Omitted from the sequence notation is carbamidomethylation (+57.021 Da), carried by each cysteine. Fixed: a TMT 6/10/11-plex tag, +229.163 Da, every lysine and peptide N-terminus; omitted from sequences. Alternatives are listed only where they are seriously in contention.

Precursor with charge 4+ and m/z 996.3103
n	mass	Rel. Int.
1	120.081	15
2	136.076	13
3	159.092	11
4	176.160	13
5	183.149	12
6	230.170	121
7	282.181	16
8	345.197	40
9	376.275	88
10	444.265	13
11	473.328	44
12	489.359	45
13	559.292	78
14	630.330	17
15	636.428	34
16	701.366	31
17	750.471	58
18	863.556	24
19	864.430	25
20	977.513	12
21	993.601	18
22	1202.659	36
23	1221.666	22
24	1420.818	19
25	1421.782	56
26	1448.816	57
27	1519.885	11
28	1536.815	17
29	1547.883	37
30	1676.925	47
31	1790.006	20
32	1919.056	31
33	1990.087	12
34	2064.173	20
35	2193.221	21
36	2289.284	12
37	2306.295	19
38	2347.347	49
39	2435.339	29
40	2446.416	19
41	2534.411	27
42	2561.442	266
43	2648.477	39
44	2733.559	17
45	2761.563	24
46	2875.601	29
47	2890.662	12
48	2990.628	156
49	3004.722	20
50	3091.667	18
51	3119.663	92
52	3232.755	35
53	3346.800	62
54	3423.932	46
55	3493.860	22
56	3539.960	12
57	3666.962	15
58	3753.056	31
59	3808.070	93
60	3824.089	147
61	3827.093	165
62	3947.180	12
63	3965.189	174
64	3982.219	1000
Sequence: DVDAAYLNKVELEAKVDSLNDEINFLK (99%)
Mods: only the fixed ones | Elemental formula: C168[13C]16H297N37[15N]4O55 | Monoisotopic mass: 3981.2122 Da | Explained intensity: 78% | Backbone bonds with an ion: 25 of 26 | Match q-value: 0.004 | From protein: Keratin, type II cytoskeletal 4 (KRT4, P19013) | Position in protein: 247-273 | Order taken from the database: N8-K9
Peak labels: 376.275 = y1 +K; 489.359 = y2 +L; 636.428 = y3 +F; 750.471 = y4 +N; 863.556 = y5 +I; 1221.666 = y8 +NDE; 1421.782 = y10 +SL; 1536.815 = y11 +D; 2064.173 = y14 +AKV; 2193.221 = y15 +E; 2306.295 = y16 +L; 2435.339 = y17 +E; 2534.411 = y18 +V; 3423.932 = y24; 345.197 = b1 +D; 444.265 = b2 +V; 559.292 = b3 +D; 630.330 = b4 +A; 701.366 = b5 +A; 864.430 = b6 +Y; 977.513 = b7 +L; 1448.816 = b9 +NK; 1547.883 = b10 +V; 1676.925 = b11 +E; 1790.006 = b12 +L; 1919.056 = b13 +E; 1990.087 = b14 +A; 2347.347 = b15 +K; 2446.416 = b16 +V; 2561.442 = b17 +D; 2648.477 = b18 +S; 2761.563 = b19 +L; 2875.601 = b20 +N; 2990.628 = b21 +D; 3119.663 = b22 +E; 3232.755 = b23 +I; 3346.800 = b24 +N; 3493.860 = b25 +F; 2289.284 = y16-NH3; 1420.818 = a9; 1519.885 = a10; 2733.559 = a19; 3091.667 = a22; 3982.219 = precursor; 120.081 = immonium F; 136.076 = immonium Y; 230.170 = whole tag

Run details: organism=Homo sapiens. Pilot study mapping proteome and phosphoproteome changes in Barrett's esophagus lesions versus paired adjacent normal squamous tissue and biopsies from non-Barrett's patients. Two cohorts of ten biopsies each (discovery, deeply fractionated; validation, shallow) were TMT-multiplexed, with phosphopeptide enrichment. Recorded for this sample: material: esophageal biopsy; multiplexed: Barrett's esophagus, paired adjacent normal and non-Barrett's control biopsies. Proteolysis was carried out with trypsin. Mass spectrometer used: Q Exactive HF-X. The peak lists were processed by MaxQuant, which moves fragments of known charge to their 1+ m/z.